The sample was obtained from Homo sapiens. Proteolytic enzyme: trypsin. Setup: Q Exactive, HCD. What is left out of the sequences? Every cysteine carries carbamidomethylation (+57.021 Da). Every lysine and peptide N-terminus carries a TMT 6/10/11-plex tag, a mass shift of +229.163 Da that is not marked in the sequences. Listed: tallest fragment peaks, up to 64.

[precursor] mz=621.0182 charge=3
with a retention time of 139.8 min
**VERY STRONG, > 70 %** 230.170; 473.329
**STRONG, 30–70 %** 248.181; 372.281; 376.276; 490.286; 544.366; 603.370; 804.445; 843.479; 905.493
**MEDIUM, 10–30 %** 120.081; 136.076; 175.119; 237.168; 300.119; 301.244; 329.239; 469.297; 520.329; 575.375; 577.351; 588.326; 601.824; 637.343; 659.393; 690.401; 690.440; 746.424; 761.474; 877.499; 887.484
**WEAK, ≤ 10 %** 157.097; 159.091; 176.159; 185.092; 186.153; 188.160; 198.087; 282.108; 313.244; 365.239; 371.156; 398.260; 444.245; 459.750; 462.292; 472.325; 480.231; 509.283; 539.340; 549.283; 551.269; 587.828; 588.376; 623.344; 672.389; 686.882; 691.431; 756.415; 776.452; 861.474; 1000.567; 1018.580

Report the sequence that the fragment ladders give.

The neutral mass of the precursor (m/z 621.0182, 3+) is 1860.033 Da.

y ions: C-terminus first, starting mass water plus a proton (19.018):
y1 376.276: +357.258 = K(+229.16)
y2 473.329: +97.053 = P
y3 544.366: +71.037 = A
y4 659.393: +115.027 = D
y5 746.424: +87.031 = S
y6 843.479: +97.055 = P
From the last y ion to the intact peptide (MH+): 1017.56 = a stretch that the mass alone does not identify

Here is the b series, read from the N-terminus and starting from a proton (1.007):
b2 490.286: +489.279 = a gap consistent with L/I + M(+15.99), or P + Y, after taking off the terminal +229.16
b3 603.370: +113.084 = L/I
b4 690.401: +87.031 = S
b5 804.445: +114.044 = N
b6 905.493: +101.048 = T
b7 1018.580: +113.087 = L/I

These steps get as far as <489.279>LSNTLPSDAPK, leaving the gaps open. Leu and Ile weigh the same, so both are written L.

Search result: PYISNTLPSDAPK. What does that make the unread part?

489.279 Da is [TMT6plex]-PY, whose residues add up to 489.279.
The whole peptide comes to 1860.040 Da, against 1860.033 measured.

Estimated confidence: firm, 99%
Peak assignments: y2 at 473.329 | tag ion at 230.170 | y1 at 376.276 | y6 at 843.479 | b5 at 804.445 | b3 at 603.370 | b2 at 490.286 | y3 at 544.366 | b6 at 905.493 | internal-PSD at 300.119 | b6-H2O at 887.484 | y5 at 746.424 | immonium Y at 136.076 | b4 at 690.401 | a3 at 575.375 | y2^2 at 237.168 | y4 at 659.393 | a6 at 877.499 | b4-H2O at 672.389 | internal-PSDA at 371.156 | a2 at 462.292 | internal-PS at 185.092 | b7 at 1018.580 | internal-PSD-H2O at 282.108 | a5 at 776.452 | b7-H2O at 1000.567 | internal-PS-CO at 157.097